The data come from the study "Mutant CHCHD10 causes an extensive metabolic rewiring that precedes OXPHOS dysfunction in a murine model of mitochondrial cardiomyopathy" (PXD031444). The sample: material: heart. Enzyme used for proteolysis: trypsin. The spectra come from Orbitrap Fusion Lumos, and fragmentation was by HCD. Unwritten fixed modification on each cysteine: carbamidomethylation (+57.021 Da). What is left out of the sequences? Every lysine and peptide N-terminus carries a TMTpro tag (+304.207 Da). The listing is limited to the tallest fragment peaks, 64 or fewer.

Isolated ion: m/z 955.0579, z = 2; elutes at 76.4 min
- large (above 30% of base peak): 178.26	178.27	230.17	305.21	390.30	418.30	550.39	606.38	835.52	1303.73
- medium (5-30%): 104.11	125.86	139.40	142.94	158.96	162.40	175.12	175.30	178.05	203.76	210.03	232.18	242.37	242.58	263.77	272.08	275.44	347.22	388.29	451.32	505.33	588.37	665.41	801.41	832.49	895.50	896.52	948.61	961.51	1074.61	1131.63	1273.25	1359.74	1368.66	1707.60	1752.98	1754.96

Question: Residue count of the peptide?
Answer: Its length is 12 residues.

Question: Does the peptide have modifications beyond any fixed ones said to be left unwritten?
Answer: No, there is none to report.

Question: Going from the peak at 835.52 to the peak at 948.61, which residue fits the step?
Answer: A residue mass of 113.08, that of leucine or isoleucine (L/I), matches the observed gap of 113.09.

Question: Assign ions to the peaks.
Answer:
418.30  b1
550.39  y2
305.21  tag ion
835.52  y5
1303.73  y9
606.38  b3
390.30  a1
505.33  b2
961.51  b6
948.61  y6
665.41  y3
896.52  b11^2+
832.49  b5
1074.61  b7
1359.74  b10
1131.63  b8
588.37  b3-H2O

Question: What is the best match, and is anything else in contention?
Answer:
- ISTPEELGLDKV (almost certain, 99%)

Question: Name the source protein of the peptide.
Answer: Cytochrome c oxidase subunit 5A, mitochondrial (Cox5a, P12787), residues 135 to 146.

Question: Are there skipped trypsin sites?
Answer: The enzyme failed to cut after K11, giving a count of 1.